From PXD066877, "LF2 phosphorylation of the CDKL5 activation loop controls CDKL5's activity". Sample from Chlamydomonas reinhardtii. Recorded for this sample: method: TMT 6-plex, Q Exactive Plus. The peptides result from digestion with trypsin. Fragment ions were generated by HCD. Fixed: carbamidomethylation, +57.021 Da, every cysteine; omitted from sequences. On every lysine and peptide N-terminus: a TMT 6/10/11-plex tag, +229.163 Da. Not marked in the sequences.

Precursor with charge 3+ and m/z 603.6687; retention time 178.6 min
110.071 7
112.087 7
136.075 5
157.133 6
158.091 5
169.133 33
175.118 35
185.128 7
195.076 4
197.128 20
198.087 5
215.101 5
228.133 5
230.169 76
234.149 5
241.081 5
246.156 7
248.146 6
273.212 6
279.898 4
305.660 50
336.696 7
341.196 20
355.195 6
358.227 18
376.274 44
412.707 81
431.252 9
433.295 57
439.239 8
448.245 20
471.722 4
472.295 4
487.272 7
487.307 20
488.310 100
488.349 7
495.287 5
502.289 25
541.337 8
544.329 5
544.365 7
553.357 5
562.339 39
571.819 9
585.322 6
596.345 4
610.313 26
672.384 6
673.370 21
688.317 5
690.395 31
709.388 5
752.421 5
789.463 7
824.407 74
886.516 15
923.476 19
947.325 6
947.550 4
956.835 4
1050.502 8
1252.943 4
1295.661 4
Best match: QHDVDVPVQEGK
ID confidence: high
Modified residues: only the fixed ones
Precursor mass error: +0.5 ppm
Share of listed intensity explained: 62%
Marked peaks: {"412.707": "b5++", "230.169": "intact tag", "824.407": "b5+", "433.295": "y2+", "305.660": "b3++", "376.274": "y1+", "562.339": "y3+", "169.133": "VP-CO internal", "690.395": "y4+", "610.313": "b3+", "673.370": "y4-NH3+", "197.128": "VP internal", "923.476": "b6+", "358.227": "b1+", "886.516": "y6+", "789.463": "y5+", "110.071": "imm. H", "336.696": "y4-H2O++", "355.195": "b4++", "672.384": "y4-H2O+", "248.146": "b2++", "228.133": "VQ internal", "215.101": "DV internal", "544.329": "y3-H2O+", "495.287": "b2+", "709.388": "b4+"}